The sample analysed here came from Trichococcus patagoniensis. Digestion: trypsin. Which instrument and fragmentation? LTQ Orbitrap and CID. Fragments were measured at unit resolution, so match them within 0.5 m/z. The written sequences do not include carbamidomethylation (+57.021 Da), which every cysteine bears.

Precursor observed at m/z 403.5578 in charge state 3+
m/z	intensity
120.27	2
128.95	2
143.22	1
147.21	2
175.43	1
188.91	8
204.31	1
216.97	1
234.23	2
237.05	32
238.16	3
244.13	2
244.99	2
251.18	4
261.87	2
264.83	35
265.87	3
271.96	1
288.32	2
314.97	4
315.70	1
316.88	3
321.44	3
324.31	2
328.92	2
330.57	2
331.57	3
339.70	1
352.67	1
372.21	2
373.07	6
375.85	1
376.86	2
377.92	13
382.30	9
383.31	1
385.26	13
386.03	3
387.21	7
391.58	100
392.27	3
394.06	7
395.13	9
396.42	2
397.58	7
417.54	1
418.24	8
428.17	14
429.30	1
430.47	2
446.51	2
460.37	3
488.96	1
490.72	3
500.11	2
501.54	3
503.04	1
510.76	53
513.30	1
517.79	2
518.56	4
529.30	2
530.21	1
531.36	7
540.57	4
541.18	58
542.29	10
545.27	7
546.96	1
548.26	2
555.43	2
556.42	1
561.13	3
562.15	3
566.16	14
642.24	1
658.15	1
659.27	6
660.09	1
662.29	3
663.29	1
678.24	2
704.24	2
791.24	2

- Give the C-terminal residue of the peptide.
  K, lysine.

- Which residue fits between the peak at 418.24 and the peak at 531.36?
  Between the peaks lies a gap of 113.12, matching leucine or isoleucine (L/I), for which the residue mass is 113.08.

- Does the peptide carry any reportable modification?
  No, none.

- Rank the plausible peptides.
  {"STTEKMITLGK": "99%"}

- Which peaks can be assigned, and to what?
  510.76: y9++
418.24: y4
531.36: y5
460.37: y8++
662.29: y6
678.24: b6
791.24: b7
663.29: y6 isotope

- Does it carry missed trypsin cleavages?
  No cut occurred after K5, so the count is 1.

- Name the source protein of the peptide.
  Large ribosomal subunit protein bL17 (rplQ, A0A2T5IP66), residues 42 to 52.

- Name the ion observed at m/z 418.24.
  m/z 418.24 is labelled y4, which refers to the last 4 residues (TLGK), charge 1+.